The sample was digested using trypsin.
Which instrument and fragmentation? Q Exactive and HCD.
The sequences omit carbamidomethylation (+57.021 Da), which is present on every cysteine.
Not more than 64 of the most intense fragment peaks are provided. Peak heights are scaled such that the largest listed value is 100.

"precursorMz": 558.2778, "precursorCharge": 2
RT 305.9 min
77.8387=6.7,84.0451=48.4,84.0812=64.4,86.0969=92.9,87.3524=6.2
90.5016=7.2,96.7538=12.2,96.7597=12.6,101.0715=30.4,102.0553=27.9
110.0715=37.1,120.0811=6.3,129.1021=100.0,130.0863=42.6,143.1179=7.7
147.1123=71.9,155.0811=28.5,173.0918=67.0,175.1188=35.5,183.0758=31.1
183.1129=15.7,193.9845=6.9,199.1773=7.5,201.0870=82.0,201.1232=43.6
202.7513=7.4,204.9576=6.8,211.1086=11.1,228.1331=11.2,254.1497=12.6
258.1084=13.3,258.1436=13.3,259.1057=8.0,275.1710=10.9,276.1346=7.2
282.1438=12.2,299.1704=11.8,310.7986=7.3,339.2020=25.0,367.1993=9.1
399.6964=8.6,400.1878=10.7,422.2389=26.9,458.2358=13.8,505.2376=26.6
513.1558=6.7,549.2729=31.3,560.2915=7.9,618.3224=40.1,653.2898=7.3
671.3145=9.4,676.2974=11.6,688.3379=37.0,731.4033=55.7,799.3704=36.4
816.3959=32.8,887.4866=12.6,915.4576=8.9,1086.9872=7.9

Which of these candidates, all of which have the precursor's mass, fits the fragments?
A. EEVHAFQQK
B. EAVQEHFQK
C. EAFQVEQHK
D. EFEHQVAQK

B: EAVQEHFQK. Tally of matched b and y ions: 2 for A, 8 for B, 4 for C and 2 for D.

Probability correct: 99%
Annotated peaks: E-H2O immonium 84.0451 | K-NH3 immonium 84.0812 | Q immonium 101.0715 | a1 102.0553 | H immonium 110.0715 | F immonium 120.0811 | y1-H2O 129.1021 | y1-NH3 130.0863 | y1 147.1123 | a2 173.0918 | b2-H2O 183.0758 | b2 201.0870 | internal VQ 228.1331 | internal QE 258.1084 | y2-NH3 258.1436 | y2 275.1710 | internal FQ 276.1346 | b3-H2O 282.1438 | internal AVQ 299.1704 | y6-H2O²⁺ 399.6964 | y6-NH3²⁺ 400.1878 | y3 422.2389 | y7²⁺ 458.2358 | precursor-H2O²⁺ 549.2729 | y5-NH3 671.3145 | b6-H2O 676.2974 | y5 688.3379 | y6-NH3 799.3704 | y6 816.3959 | y7 915.4576